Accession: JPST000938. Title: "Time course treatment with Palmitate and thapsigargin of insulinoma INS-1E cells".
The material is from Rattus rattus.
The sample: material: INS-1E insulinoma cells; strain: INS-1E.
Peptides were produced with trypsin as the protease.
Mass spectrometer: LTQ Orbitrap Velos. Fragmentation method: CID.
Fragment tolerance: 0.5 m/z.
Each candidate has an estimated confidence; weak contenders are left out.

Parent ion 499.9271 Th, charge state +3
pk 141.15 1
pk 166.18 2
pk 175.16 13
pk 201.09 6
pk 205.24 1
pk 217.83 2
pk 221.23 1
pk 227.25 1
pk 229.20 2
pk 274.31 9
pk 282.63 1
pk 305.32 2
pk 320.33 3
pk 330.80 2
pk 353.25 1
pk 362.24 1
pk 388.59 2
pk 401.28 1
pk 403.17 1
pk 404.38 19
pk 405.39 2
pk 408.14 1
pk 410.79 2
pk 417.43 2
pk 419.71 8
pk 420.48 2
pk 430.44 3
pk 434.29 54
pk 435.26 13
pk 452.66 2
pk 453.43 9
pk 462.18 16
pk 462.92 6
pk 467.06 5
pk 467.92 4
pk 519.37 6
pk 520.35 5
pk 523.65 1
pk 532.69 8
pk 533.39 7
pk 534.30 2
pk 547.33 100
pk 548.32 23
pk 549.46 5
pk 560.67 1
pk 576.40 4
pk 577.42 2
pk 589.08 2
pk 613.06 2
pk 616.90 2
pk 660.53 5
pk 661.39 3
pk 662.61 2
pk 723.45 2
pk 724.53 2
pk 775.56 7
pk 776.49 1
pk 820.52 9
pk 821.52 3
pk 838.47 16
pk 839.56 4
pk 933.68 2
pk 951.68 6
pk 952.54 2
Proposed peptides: {"[iTRAQ8plex]-VDGM[Oxidation]DILC[Carbamidomethyl]VR": 0.99}
Molecular formula: C55[13C]7H108N17[15N]O20S2
Cleavages seen: 9 of 9
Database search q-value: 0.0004
Precursor neutral mass: 1496.759 Da
Assigned peaks:
pk 141.15 1 ?
pk 166.18 2 ?
pk 175.16 13 y1
pk 201.09 6 ?
pk 205.24 1 ?
pk 217.83 2 y3^2
pk 221.23 1 ?
pk 227.25 1 ?
pk 229.20 2 ?
pk 274.31 9 y2
pk 282.63 1 ?
pk 305.32 2 ?
pk 320.33 3 ?
pk 330.80 2 y5^2
pk 353.25 1 ?
pk 362.24 1 ?
pk 388.59 2 ?
pk 401.28 1 ?
pk 403.17 1 ?
pk 404.38 19 b1
pk 405.39 2 b1 13C
pk 408.14 1 ?
pk 410.79 2 ?
pk 417.43 2 ?
pk 419.71 8 b5^2
pk 420.48 2 ?
pk 430.44 3 ?
pk 434.29 54 y3
pk 435.26 13 y3 13C
pk 452.66 2 ?
pk 453.43 9 ?
pk 462.18 16 y7^2
pk 462.92 6 ?
pk 467.06 5 ?
pk 467.92 4 ?
pk 519.37 6 b2
pk 520.35 5 ?
pk 523.65 1 ?
pk 532.69 8 b7^2
pk 533.39 7 ?
pk 534.30 2 ?
pk 547.33 100 y4
pk 548.32 23 y4 13C
pk 549.46 5 ?
pk 560.67 1 ?
pk 576.40 4 b3
pk 577.42 2 b3 13C
pk 589.08 2 ?
pk 613.06 2 ?
pk 616.90 2 ?
pk 660.53 5 y5
pk 661.39 3 y5 13C
pk 662.61 2 ?
pk 723.45 2 b4
pk 724.53 2 ?
pk 775.56 7 y6
pk 776.49 1 y6 13C
pk 820.52 9 b5-H2O
pk 821.52 3 b5-H2O 13C
pk 838.47 16 b5
pk 839.56 4 b5 13C
pk 933.68 2 ?
pk 951.68 6 b6
pk 952.54 2 b6 13C